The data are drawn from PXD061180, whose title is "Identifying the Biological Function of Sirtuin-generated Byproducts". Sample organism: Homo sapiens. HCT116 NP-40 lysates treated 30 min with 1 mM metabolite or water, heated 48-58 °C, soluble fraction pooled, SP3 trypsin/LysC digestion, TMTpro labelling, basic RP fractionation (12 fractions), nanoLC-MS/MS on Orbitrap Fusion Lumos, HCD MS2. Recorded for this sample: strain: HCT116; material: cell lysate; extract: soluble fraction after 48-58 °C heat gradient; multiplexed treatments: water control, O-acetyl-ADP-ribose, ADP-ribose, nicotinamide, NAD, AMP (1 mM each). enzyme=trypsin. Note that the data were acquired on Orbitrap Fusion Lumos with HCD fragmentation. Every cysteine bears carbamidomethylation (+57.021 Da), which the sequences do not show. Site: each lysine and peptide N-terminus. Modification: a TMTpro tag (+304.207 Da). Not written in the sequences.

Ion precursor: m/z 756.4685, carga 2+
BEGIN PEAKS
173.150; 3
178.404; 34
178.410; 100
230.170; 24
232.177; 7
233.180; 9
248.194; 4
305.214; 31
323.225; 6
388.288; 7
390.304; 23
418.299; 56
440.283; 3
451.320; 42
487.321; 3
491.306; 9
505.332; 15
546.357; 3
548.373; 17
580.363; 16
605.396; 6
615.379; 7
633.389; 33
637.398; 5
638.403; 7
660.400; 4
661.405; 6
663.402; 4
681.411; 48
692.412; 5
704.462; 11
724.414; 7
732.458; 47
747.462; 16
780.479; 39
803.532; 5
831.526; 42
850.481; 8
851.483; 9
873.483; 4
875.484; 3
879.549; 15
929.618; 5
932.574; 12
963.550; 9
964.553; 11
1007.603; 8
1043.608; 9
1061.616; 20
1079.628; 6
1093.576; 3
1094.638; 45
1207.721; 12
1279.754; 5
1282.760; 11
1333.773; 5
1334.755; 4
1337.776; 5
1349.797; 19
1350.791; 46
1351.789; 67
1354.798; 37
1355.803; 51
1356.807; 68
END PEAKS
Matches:
- ISQVVTEK, probability 0.99
Mods: only the fixed ones; Chemical formula: C55[13C]14H120N12[15N]4O20; Monoisotopic mass: 1510.9216 Da; Error: +0.6 ppm; Intensity explained: 46%; Species: Homo sapiens; Neutral mass: 1510.922 Da; Residues the ladder does not order: none
Fragment matches: 305.214 [whole tag], 390.304 [a1], 418.299 [b1], 451.320 [y1], 487.321 [b2-H2O], 505.332 [b2], 580.363 [y2], 605.396 [a3], 615.379 [b3-H2O], 633.389 [b3], 663.402 [y3-H2O], 681.411 [y3], 704.462 [a4], 732.458 [b4], 747.462 [precursor-H2O(2+)], 780.479 [y4], 803.532 [a5], 831.526 [b5], 879.549 [y5], 932.574 [b6], 1007.603 [y6], 1043.608 [b7-H2O], 1061.616 [b7], 1094.638 [y7]